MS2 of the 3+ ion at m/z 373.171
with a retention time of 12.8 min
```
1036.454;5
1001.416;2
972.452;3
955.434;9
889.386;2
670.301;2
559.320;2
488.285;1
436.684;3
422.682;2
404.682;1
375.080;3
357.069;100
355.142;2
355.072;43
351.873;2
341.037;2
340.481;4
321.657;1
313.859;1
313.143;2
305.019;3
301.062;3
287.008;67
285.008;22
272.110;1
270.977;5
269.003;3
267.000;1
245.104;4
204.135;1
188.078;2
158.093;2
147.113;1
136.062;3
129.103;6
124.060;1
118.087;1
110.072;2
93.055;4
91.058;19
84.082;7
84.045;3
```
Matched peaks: 118.09 y1 +V | 670.30 b5 | 436.68 b7++ +SD | 84.05 Imm-E-H2O | 84.08 Imm-K-NH3 | 110.07 Imm-H
Ranking: {"KM(+15.99)QEHSDQV": "high"}
PTMs: oxidation on M2 | Share of listed intensity explained: 5% | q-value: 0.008 | From protein: DNA replication licensing factor MCM7 (MCM7, P33993) | Position in protein: 236-244 | Species: Homo sapiens | Residues the ladder does not order: K1-H5, S6-D7

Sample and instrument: The biological source of the sample is Homo sapiens. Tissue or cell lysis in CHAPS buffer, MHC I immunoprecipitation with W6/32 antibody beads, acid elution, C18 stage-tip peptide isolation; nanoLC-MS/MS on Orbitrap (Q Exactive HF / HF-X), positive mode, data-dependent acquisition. Sample details: extract: MHC class I immunoprecipitated peptides. These peptides were analyzed without prior protease digestion.